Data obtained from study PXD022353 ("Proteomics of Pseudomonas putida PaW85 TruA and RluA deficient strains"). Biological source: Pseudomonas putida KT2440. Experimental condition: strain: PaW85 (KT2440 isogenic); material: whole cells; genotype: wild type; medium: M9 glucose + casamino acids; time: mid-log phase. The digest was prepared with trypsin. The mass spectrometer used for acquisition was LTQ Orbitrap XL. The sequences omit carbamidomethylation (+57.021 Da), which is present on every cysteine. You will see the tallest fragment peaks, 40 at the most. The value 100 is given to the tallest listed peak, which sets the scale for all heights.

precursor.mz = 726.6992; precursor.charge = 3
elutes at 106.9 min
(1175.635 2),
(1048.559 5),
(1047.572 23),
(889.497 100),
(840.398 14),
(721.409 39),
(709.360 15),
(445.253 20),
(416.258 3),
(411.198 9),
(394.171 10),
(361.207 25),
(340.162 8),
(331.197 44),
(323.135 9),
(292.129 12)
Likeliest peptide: NPQAVQAMYQGTPAPAHGLAR
Estimated confidence: fairly confident, 90%
Other possibilities: none close
Chemical formula: C94H148N30O28S | Theoretical neutral mass: 2177.0800 Da | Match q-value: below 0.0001 | Order not shown by the fragments: N1-Q3, V5-A7, G11-T12, P13-A14, P15-H17, G18-R21
Fragment ions:
(1175.635 2) y12,
(1048.559 5) unknown,
(1047.572 23) y11,
(889.497 100) y9,
(840.398 14) b8,
(721.409 39) y7,
(709.360 15) b7,
(445.253 20) y9^2,
(416.258 3) y4,
(411.198 9) b4,
(394.171 10) b4-NH3,
(361.207 25) y7^2,
(340.162 8) b3,
(331.197 44) unknown,
(323.135 9) b3-NH3,
(292.129 12) YQ internal